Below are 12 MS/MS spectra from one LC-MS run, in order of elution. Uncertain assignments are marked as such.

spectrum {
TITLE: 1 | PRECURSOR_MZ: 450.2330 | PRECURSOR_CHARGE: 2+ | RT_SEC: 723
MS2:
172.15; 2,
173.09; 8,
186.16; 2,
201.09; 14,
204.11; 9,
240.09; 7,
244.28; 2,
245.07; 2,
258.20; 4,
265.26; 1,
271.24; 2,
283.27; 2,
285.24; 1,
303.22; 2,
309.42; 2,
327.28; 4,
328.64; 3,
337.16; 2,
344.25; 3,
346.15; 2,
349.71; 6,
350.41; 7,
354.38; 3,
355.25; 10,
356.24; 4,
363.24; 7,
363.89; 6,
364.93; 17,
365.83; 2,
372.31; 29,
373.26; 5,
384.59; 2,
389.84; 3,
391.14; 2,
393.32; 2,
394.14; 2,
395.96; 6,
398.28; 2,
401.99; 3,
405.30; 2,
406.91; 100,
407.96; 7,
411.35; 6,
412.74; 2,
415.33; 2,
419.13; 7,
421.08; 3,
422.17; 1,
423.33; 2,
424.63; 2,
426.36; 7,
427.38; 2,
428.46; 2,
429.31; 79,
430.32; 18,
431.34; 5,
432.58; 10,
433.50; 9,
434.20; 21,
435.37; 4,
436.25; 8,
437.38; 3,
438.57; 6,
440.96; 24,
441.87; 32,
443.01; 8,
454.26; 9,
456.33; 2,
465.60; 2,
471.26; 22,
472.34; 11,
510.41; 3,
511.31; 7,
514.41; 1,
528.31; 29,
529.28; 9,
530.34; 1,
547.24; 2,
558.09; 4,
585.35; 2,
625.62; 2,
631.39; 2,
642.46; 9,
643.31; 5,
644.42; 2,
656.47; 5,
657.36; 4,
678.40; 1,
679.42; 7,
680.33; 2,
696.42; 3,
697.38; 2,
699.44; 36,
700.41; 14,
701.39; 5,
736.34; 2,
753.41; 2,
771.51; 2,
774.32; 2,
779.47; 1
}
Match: QQ(deam)LTGHSK [0.35] or Q(deam)QLTGHSK [0.20]
Assigned peaks (top candidate):
y(6)+	642.46
b(4)-H2O+	454.26
b(2)-H2O+	240.09
y(6)+ isotope	643.31
b(2)+	258.20
y(7)+	771.51

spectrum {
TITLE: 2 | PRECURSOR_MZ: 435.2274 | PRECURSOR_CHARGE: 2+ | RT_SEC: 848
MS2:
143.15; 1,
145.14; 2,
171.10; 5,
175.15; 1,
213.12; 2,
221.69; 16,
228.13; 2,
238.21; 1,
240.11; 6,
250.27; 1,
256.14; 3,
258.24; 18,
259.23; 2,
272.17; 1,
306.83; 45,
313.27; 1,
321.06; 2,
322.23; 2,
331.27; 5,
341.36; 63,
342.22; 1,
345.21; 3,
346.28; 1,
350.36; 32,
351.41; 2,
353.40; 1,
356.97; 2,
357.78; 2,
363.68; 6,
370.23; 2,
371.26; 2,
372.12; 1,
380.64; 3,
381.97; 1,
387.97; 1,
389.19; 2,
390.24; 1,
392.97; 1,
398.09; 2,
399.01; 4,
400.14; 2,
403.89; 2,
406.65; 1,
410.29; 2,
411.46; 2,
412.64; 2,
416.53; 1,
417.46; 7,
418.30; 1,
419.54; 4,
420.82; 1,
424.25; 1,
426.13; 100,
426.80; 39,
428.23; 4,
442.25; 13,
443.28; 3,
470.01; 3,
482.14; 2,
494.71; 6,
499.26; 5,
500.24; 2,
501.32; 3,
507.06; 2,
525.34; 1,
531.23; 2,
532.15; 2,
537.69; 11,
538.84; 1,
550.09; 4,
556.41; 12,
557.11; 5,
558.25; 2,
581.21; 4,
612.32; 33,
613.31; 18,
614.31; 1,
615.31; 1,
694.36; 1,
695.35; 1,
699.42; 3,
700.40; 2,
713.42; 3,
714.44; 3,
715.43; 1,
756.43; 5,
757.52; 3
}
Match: IGSP(ox)GPP(ox)GR [0.75]
Assigned peaks:
p-H2O++	426.13
y(7)-H2O++	341.36
y(6)++	306.83
y(6)+	612.32
y(7)++	350.36
y(6)+ isotope	613.31
b(3)+	258.24
y(4)++	221.69
y(4)+	442.25
b(3)-H2O+	240.11
y(8)+	756.43
b(2)+	171.10
y(5)+	499.26
b(5)+	428.23
y(7)+	699.42
y(4)+ isotope	443.28
y(8)+ isotope	757.52
y(3)+	345.21
b(4)+	371.26
y(7)+ isotope	700.40
y(5)+ isotope	500.24

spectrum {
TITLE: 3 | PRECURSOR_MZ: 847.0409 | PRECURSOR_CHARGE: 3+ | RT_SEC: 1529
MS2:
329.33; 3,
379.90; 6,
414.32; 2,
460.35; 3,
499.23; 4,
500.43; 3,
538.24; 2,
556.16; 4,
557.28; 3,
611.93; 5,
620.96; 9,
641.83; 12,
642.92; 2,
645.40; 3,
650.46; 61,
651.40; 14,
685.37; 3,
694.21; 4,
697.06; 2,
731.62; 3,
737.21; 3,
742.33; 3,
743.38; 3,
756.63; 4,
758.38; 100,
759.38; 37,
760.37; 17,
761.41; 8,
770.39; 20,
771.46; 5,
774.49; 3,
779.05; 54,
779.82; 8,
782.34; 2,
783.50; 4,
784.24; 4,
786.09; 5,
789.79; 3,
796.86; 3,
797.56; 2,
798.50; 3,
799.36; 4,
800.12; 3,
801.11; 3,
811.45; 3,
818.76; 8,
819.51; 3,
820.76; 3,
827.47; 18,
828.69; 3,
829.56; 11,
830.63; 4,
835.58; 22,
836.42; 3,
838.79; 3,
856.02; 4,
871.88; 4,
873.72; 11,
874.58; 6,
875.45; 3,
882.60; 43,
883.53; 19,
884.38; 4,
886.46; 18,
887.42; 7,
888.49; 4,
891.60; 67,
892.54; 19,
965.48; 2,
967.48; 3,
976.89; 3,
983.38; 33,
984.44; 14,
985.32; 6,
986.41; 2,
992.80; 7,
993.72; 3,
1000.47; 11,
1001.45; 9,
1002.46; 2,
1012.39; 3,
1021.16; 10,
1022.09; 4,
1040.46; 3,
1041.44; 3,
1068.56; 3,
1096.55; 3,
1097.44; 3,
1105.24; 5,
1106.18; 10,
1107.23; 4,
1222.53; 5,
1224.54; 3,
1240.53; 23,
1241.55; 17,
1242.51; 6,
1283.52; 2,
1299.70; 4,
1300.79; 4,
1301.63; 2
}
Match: GDTGPAGP(ox)KGEP(ox)GSP(ox)GENGAP(ox)GQMGPR [0.75]
Assigned peaks:
y(7)+	758.38
b(20)++	891.60
y(13)++	650.46
y(16)++	779.05
b(20)-H2O++	882.60
y(7)+ isotope	759.38
b(11)+	983.38
b(14)+	1240.53
y(9)+	886.46
b(18)++	827.47
b(11)+ isotope	984.44
y(8)+	829.56
y(10)+	1000.47
y(21)++	1021.16
b(24)++	1106.18
b(14)++	620.96
y(10)+ isotope	1001.45
y(9)+ isotope	887.42
y(8)+ isotope	830.63
b(6)+	499.23
b(7)+	556.16
y(18)++	871.88
y(8)-H2O+	811.45
y(6)+	645.40
b(12)+	1096.55
b(23)++	1040.46
b(7)-H2O+	538.24
b(11)-H2O+	965.48

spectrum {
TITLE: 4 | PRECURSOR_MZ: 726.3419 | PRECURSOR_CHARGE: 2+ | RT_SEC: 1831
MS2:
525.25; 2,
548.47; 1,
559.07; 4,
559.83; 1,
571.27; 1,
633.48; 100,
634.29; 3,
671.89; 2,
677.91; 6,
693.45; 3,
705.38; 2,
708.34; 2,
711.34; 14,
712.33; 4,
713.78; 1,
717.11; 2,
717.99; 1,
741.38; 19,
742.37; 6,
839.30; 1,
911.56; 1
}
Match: GEP(ox)GPSGLP(ox)GPP(ox)GER [0.35]
Assigned peaks:
y(13)++	633.48
y(7)+	741.38
b(8)+	711.34
y(7)+ isotope	742.37
b(8)+ isotope	712.33
b(8)-H2O+	693.45

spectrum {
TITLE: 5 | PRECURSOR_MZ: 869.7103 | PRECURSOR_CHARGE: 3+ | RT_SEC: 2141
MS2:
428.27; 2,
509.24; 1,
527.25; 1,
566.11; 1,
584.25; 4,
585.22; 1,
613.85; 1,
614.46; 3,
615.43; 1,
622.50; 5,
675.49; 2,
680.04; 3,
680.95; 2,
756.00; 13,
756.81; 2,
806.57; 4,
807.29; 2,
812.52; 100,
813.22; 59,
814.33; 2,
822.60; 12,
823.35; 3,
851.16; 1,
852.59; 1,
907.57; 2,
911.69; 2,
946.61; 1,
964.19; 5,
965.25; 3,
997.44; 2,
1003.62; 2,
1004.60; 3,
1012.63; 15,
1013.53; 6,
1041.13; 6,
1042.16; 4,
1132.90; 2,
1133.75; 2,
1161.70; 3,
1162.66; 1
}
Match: GDP(ox)GPSGPP(ox)GLP(ox)GDDGERGDDGEVGPR [0.35]
Assigned peaks:
y(25)+++	812.52
y(16)-H2O++	813.22
y(20)++	1012.63
y(23)+++	756.00
y(16)++	822.60
y(21)++	1041.13
b(7)+	584.25
y(13)++	680.04
y(6)+	614.46
y(24)++	1161.70
y(18)++	907.57
b(7)+ isotope	585.22
y(6)+ isotope	615.43

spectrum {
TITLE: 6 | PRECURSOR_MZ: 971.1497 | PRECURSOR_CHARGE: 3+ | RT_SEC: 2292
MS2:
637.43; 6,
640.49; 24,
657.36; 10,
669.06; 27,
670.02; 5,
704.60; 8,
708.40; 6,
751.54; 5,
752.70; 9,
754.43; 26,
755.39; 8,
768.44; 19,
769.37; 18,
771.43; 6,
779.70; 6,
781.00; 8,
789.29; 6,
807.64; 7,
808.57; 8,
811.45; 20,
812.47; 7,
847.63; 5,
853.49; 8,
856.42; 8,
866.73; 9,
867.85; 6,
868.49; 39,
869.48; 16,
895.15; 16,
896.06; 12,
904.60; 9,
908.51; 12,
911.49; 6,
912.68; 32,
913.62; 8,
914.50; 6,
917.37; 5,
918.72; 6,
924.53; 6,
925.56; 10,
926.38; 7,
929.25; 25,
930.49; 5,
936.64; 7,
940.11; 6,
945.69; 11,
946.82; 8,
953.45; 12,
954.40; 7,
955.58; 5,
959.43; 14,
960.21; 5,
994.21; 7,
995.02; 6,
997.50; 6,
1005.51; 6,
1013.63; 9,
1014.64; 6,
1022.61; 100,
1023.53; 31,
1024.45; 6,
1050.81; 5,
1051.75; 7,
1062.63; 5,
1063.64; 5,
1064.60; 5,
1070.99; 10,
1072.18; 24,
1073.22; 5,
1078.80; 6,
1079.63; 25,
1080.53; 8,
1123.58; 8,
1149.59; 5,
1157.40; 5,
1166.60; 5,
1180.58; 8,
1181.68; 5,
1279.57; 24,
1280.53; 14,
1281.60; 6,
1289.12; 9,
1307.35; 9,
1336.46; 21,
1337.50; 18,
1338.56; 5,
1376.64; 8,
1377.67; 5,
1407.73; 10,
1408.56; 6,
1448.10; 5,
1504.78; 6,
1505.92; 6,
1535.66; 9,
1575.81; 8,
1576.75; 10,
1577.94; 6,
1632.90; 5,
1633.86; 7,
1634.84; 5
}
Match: GP(ox)KGENGIVGPTGPVGAAGP(ox)SGPNGPP(ox)GPAGSR [0.60]
Assigned peaks:
b(9)+	868.49
y(15)++	669.06
y(8)+	754.43
y(12)+ or b(25)++	1079.63
y(14)++ or y(7)-NH3+	640.49
y(14)+	1279.57
y(25)++	1072.18
y(15)+	1336.46
y(9)+	811.45
y(18)++	768.44
y(15)+ isotope	1337.50
y(21)++	895.15
b(9)+ isotope	869.48
y(14)+ isotope	1280.53
y(22)++ or b(22)++	945.69
y(10)+ or b(10)+	925.56
y(7)+	657.36
y(16)+	1407.73
y(24)-H2O++	1013.63
y(20)++	866.73
y(30)++	1307.35
y(18)+	1535.66
y(8)+ isotope	755.39
b(15)+	1376.64
y(16)++	704.60
b(12)+	1123.58
b(18)+	1575.81
b(13)+	1180.58
y(9)+ isotope	812.47
b(17)+	1504.78
y(16)+ isotope	1408.56
b(17)+ isotope	1505.92
b(15)+ isotope	1377.67
b(13)+ isotope	1181.68
y(13)+	1166.60
b(19)+	1632.90

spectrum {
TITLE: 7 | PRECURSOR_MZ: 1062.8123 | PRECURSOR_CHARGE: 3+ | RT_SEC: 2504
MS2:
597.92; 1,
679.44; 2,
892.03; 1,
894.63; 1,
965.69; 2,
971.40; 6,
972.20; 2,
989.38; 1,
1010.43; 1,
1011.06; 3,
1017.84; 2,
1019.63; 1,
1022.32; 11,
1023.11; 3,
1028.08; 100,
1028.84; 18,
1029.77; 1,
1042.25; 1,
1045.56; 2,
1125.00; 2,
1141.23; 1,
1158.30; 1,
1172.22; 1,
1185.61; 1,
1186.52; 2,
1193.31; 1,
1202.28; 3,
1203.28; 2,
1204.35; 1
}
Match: EVVKEVVTSDDGSDC(cam)GDGM(ox)DLGLTHSFSGR as its M+1 isotope [0.20] or DIRENIVRYDDEGGGEEDTEAFDMAALR [0.15]
Assigned peaks (top candidate):
b(9)+	971.40
y(23)++	1202.28
b(9)+ isotope	972.20

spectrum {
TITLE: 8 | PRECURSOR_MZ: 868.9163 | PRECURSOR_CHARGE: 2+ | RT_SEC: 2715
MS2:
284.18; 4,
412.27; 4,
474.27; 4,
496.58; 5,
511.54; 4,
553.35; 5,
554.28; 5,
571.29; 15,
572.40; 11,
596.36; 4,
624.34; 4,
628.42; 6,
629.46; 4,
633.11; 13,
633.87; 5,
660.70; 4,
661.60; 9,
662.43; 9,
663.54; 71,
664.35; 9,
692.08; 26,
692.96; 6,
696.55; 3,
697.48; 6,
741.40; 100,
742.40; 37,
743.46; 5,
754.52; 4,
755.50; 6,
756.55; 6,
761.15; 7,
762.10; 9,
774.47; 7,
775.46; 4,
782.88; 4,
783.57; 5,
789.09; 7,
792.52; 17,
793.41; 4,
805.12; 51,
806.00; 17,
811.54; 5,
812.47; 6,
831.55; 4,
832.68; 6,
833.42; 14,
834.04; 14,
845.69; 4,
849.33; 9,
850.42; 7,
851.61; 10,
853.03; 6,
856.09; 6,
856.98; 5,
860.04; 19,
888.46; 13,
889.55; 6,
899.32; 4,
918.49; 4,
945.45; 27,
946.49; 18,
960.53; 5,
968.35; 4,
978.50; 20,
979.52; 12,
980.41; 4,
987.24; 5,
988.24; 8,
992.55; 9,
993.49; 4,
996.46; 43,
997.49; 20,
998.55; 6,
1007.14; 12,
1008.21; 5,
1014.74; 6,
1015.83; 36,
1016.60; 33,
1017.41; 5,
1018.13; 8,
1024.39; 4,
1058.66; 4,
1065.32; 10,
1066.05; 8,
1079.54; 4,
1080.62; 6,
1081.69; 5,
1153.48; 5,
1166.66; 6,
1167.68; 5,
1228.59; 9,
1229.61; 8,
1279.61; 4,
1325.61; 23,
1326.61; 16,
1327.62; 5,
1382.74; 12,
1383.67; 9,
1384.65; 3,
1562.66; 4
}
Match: AGPEGPP(ox)GLGFP(ox)GPP(ox)GER [0.70]
Assigned peaks:
y(7)+	741.40
y(13)++	663.54
y(16)++	805.12
b(11)+	996.46
y(7)+ isotope	742.40
y(9)+	945.45
y(14)++	692.08
y(13)+	1325.61
b(11)-H2O+	978.50
b(11)+ isotope	997.49
p-H2O++	860.04
y(9)+ isotope	946.49
b(9)+	792.52
y(13)+ isotope	1326.61
y(5)+	571.29
y(17)++	833.42
y(8)+	888.46
y(14)+	1382.74
b(11)-H2O+ isotope	979.52
y(12)+	1228.59
b(10)+	849.33
y(14)+ isotope	1383.67
y(12)+ isotope	1229.61
b(9)-H2O+	774.47
y(6)+	628.42
b(13)+	1166.66
y(8)+ isotope	889.55
y(5)-NH3+	554.28
b(13)+ isotope	1167.68
y(5)-H2O+	553.35
y(10)+	1058.66
b(17)+	1562.66
b(9)+ isotope	793.41
y(4)+	474.27
b(9)-H2O+ isotope	775.46
b(5)+	412.27

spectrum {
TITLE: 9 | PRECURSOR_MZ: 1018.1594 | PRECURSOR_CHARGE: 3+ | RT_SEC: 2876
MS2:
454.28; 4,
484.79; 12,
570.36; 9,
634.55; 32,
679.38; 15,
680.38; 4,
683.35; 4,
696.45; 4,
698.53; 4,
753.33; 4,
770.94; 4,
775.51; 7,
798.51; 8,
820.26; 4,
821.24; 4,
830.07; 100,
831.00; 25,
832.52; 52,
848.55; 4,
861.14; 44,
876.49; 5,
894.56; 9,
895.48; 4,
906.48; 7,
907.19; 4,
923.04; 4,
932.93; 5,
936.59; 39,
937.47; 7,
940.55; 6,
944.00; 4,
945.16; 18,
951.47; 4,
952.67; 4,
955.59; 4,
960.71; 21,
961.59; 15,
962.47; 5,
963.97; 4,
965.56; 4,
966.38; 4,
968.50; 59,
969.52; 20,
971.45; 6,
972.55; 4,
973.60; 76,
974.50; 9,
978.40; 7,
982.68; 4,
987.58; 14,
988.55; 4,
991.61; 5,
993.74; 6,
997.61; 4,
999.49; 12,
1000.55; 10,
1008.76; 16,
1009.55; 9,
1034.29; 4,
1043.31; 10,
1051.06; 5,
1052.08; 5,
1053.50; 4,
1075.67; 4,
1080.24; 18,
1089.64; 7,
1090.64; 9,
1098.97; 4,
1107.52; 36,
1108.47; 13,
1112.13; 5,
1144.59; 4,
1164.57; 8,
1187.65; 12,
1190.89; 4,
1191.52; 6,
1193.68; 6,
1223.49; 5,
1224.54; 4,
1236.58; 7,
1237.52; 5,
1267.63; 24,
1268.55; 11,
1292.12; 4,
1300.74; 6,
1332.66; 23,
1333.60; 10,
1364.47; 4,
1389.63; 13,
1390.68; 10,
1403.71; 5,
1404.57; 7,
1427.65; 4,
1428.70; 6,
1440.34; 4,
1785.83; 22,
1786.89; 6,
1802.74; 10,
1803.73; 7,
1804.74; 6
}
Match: GPQGLQGQQGGVGPAGPP(ox)GEP(ox)GEP(ox)GPMGPIGAR [0.35] or GPQGLQGQQGGVGPAGP(ox)PGEP(ox)GEP(ox)GPMGPIGAR [0.05]
Assigned peaks (top candidate):
y(21)++	973.60
y(10)+	968.50
y(17)++	832.52
y(18)++	861.14
b(12)+	1107.52
y(13)++	634.55
y(13)+	1267.63
b(15)+	1332.66
b(20)+	1785.83
y(10)+ isotope	969.52
y(20)++	945.16
y(24)++	1080.24
b(12)+ isotope	1108.47
b(16)+	1389.63
y(10)++	484.79
y(13)+ isotope	1268.55
b(15)+ isotope	1333.60
b(16)+ isotope	1390.68
b(23)++	1043.31
b(9)+	894.56
y(6)+	570.36
y(8)+	798.51
b(13)+	1164.57
y(27)++	1236.58
b(12)-H2O+	1089.64
b(20)+ isotope	1786.89
y(28)++	1300.74
b(9)-H2O+	876.49
b(9)+ isotope	895.48
y(7)-H2O+	683.35

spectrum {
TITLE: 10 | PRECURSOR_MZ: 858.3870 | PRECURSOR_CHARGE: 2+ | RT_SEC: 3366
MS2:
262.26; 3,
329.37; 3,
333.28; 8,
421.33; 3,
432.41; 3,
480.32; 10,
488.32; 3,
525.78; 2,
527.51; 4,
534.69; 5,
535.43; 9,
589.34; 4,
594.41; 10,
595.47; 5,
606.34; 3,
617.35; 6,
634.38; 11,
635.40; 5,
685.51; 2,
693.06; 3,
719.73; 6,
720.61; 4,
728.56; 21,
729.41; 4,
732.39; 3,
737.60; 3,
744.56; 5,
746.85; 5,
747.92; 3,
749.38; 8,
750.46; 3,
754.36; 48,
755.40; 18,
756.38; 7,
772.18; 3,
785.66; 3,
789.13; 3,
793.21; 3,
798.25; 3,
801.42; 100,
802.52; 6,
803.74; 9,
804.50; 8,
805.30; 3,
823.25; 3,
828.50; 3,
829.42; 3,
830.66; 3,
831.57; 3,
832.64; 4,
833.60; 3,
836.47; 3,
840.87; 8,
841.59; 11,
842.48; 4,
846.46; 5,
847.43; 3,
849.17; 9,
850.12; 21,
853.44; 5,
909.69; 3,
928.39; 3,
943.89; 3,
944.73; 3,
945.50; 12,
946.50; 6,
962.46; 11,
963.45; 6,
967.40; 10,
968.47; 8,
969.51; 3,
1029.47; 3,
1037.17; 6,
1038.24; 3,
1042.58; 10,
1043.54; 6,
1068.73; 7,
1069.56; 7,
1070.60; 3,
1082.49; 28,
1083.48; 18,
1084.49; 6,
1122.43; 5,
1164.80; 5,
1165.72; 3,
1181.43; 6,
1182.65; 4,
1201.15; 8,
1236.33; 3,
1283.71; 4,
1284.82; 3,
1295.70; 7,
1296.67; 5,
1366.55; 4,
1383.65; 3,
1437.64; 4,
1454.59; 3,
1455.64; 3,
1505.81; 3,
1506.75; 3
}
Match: LFC(cam)NVDNVC(cam)NFASR [0.99]
Assigned peaks:
y(13)++	801.42
y(6)+	754.36
y(9)+	1082.49
y(12)++	728.56
y(9)+ isotope	1083.48
y(6)+ isotope	755.40
b(8)-NH3+	945.50
b(5)+	634.38
b(8)+	962.46
y(8)+	967.40
y(5)+	594.41
y(4)+	480.32
b(4)+	535.43
b(6)+	749.38
y(3)+	333.28
y(8)+ isotope	968.47
y(11)+	1295.70
b(5)-NH3+	617.35
b(8)-NH3+ isotope	946.50
b(8)+ isotope	963.45
b(7)-NH3+	846.46
y(7)+	853.44
b(9)+	1122.43
y(11)+ isotope	1296.67
y(5)+ isotope	595.47
b(5)+ isotope	635.40
b(11)-NH3+	1366.55
y(2)+	262.26
y(12)+	1455.64
b(3)+	421.33
b(11)+	1383.65
b(7)-NH3+ isotope	847.43
b(12)+	1454.59
a(5)+	606.34
b(6)-NH3+	732.39
b(6)+ isotope	750.46
y(7)-NH3+	836.47

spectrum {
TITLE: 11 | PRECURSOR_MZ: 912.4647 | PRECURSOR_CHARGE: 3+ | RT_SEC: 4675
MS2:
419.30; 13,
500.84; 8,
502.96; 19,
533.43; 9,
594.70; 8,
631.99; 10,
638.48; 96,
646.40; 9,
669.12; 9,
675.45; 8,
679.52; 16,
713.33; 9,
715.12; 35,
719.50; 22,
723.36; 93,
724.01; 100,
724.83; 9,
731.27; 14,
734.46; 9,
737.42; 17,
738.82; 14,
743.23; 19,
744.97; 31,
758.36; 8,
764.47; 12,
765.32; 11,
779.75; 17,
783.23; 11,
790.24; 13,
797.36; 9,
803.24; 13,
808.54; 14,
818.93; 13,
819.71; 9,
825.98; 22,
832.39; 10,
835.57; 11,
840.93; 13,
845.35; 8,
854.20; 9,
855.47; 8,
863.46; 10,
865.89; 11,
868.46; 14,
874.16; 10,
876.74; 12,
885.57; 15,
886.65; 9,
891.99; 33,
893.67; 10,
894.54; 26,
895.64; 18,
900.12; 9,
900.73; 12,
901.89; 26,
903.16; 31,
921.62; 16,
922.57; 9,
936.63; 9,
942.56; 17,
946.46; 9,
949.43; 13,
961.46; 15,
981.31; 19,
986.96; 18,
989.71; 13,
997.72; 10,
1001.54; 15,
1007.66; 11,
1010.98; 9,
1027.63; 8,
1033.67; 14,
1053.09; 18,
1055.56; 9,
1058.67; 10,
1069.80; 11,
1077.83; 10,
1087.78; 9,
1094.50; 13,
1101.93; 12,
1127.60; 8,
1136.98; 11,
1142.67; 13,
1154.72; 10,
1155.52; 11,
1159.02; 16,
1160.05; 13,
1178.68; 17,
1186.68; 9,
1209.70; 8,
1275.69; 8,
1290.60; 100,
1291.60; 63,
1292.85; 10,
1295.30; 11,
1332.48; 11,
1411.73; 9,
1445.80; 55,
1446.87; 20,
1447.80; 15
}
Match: GPP(ox)GRP(ox)GLP(ox)GADGLP(ox)GPPGTMLM(ox)LPFR [0.30] or GP(ox)PGRP(ox)GLP(ox)GADGLP(ox)GPP(ox)GTMLMLPFR [0.05]
Assigned peaks (top candidate):
b(14)+	1290.60
y(11)++	638.48
y(13)++	723.36
b(14)+ isotope	1291.60
y(13)+	1445.80
y(13)+ isotope	1446.87
b(17)++ or y(14)++	779.75
y(10)+	1178.68
y(5)+	679.52
y(15)++	808.54
y(3)+	419.30
b(8)+	764.47
y(16)++	865.89
y(11)+	1275.69

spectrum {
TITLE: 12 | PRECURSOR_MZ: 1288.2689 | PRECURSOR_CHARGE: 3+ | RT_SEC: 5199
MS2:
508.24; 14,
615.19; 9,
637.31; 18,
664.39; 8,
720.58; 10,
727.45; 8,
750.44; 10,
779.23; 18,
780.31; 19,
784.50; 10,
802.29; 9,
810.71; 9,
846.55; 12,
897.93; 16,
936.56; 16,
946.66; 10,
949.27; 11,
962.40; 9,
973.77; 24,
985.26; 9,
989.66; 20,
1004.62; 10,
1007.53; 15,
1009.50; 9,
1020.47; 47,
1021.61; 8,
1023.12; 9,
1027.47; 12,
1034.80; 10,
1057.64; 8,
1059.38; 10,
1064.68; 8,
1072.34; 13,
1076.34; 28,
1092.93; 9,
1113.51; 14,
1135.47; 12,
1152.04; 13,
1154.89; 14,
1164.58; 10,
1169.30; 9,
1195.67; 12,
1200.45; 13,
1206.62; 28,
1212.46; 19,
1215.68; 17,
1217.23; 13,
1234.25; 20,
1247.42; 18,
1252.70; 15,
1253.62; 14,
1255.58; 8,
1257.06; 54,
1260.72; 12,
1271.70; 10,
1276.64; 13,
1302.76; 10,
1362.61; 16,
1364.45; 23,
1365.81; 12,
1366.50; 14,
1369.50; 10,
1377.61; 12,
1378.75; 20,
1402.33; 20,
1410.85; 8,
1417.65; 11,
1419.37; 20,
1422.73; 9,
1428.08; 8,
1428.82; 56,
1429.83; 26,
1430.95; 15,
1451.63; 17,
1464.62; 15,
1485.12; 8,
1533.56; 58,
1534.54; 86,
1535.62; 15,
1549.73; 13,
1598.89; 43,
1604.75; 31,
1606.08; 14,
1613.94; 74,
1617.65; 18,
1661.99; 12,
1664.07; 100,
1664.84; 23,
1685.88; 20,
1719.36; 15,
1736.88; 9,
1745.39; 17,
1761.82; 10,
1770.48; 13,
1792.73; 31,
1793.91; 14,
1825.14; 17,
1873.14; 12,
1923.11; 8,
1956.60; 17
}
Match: C(cam)PDYTC(cam)PITFSSPTDITILLDSSASVGSHNFETTK as its M+1 isotope [0.90]
Assigned peaks:
y(31)++	1664.07
y(29)++	1533.56
y(9)+	1020.47
y(17)+	1792.73
y(11)+	1206.62
y(13)+	1364.45
b(5)+	637.31
b(6)-H2O+	779.23
y(14)+	1451.63
y(32)++	1745.39
b(8)+	1007.53
y(17)+ isotope	1793.91
y(23)++	1217.23
y(26)++	1377.61
y(27)++	1428.08
b(10)+	1255.58
y(9)+ isotope	1021.61

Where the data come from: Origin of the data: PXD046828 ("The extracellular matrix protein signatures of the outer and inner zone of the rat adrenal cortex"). Organism of origin: Rattus norvegicus. Decellularized ECM pellets solubilized in sodium deoxycholate, reduced, alkylated, trypsin digested, C18 desalted; EASY-nLC Reprosil C18-AQ 80 min gradient, LTQ-Orbitrap Velos positive DDA, CID top 21, label-free LFQ. Sample conditions: strain: Sprague-Dawley; extract: decellularized extracellular matrix; sex: female. Digestion enzyme: trypsin. Fragmentation was carried out by CID, with LTQ Orbitrap Velos as the instrument. Fragment m/z values are accurate only to about 0.5.